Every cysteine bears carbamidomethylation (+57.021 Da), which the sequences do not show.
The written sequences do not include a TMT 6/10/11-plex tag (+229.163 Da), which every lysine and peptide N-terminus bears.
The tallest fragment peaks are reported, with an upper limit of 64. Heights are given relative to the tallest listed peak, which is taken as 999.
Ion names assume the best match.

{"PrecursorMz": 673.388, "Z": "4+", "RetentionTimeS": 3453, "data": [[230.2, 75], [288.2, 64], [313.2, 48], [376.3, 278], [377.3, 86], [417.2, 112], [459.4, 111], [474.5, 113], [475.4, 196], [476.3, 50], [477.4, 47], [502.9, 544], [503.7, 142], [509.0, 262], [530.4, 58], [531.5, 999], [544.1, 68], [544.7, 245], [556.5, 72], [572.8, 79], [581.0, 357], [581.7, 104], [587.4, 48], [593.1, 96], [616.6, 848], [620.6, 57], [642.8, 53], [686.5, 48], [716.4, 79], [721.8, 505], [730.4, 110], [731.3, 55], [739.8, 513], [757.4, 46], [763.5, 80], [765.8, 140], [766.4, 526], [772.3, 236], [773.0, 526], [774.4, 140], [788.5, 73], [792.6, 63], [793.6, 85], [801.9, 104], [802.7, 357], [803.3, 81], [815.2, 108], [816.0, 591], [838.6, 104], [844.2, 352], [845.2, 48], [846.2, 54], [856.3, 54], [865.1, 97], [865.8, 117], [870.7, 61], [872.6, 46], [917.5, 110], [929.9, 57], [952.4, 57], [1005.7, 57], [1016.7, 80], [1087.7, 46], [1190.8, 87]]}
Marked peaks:
| m/z | ion |
|---|---|
| 531.5 | y6++ |
| 616.6 | y8++ |
| 502.9 | y5++ |
| 739.8 | y18+++ |
| 721.8 | b12-H2O++ |
| 581.0 | y7++ |
| 802.7 | y12++ |
| 844.2 | b15++ |
| 376.3 | y1+ |
| 509.0 | b7++ |
| 772.3 | y19+++ |
| 475.4 | y2+ |
| 774.4 | y11++ |
| 474.5 | b2+ or y4++ |
| 417.2 | y3++ |
| 459.4 | b6++ |
| 917.5 | b6+ |
| 730.4 | b12++ |
| 793.6 | y12-H2O++ |
| 1016.7 | b7+ |
| 716.4 | y10++ |
| 788.5 | b5+ |
| 476.3 | y2+ M+1 |
| 1087.7 | b8+ |
| 872.6 | b16++ |
Peptide call: FPNTVEVAGDSIAVGGDKVK
Probability correct: 99%
Not ruled out: none found
Calculated mass: 2689.5259 Da; Matched intensity: 59%; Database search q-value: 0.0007

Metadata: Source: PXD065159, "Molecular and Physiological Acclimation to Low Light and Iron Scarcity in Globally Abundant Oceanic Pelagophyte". Sampled organism(s): Pelagomonas calceolata. Sample conditions: strain: CCMP1756; material: cells; medium: Aquil synthetic seawater; mixed conditions: iron replete, deplete and resupply at high and low light, day and night, plus pooled reference; fraction: 3. enzyme=trypsin. Instrument: LTQ Orbitrap Velos (fragmentation by CID). Low-resolution MS/MS; allow 0.5 m/z on fragment masses.